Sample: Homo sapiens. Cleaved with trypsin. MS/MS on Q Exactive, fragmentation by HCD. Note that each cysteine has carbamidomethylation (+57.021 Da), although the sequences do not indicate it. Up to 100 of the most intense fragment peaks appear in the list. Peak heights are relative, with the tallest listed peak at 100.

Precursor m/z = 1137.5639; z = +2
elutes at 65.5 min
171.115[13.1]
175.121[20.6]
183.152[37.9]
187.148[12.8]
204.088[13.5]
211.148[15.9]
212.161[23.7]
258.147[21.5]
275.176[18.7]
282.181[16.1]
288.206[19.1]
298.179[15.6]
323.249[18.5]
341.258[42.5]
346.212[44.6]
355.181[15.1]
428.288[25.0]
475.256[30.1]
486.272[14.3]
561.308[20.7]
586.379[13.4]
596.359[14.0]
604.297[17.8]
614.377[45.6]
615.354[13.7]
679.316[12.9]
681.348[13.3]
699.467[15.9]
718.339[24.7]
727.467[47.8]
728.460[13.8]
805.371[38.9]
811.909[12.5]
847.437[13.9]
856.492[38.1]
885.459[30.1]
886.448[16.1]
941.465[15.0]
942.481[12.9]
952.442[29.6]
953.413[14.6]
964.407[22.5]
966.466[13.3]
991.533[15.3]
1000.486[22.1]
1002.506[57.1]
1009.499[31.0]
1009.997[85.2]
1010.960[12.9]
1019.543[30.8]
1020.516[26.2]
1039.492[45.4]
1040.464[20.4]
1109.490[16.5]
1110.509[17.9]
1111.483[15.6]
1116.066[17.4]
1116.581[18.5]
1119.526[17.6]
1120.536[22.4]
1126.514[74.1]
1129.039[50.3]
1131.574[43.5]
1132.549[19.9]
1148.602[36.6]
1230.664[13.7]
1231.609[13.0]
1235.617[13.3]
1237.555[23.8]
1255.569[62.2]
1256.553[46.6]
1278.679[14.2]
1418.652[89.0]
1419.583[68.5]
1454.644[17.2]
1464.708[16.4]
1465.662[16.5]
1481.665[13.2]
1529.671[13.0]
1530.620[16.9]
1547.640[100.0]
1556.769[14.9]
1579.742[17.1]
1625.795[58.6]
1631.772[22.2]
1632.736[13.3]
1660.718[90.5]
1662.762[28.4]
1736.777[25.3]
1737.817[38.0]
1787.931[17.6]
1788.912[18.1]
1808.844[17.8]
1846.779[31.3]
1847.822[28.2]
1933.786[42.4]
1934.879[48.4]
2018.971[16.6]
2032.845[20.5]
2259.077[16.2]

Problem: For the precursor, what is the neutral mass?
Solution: 2273.113 Da [(m/z − 1.00728) × 2].

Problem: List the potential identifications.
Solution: KIVSWLEYESSFSNEEAQK
Posterior probability: 99%

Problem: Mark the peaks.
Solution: [(275.176, "y2"), (346.212, "y3"), (475.256, "y4"), (604.297, "y5"), (718.339, "y6"), (805.371, "y7"), (952.442, "y8"), (1126.514, "y10"), (1547.640, "y13"), (1660.718, "y14"), (1846.779, "y15"), (341.258, "b3"), (428.288, "b4"), (614.377, "b5"), (856.492, "b7"), (1019.543, "b8"), (1148.602, "b9"), (1235.617, "b10"), (1556.769, "b13"), (1000.486, "b17^2"), (258.147, "y2-NH3"), (1109.490, "y10-NH3"), (1237.555, "y11-H2O"), (1530.620, "y13-NH3"), (323.249, "b3-H2O"), (596.359, "b5-H2O"), (1131.574, "b9-NH3"), (1129.039, "parent-NH3^2"), (486.272, "internal IVSW")]

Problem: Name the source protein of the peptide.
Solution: Peptidyl-prolyl cis-trans isomerase FKBP4 (FKBP4, Q02790), residues 295 to 313.

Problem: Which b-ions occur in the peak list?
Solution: b3, b4, b5, b7, b8, b9, b10, b13 and b17.

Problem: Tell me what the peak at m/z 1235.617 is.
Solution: m/z: 1235.617 | Ion: b10 | Description: the first 10 residues (KIVSWLEYES), charge 1+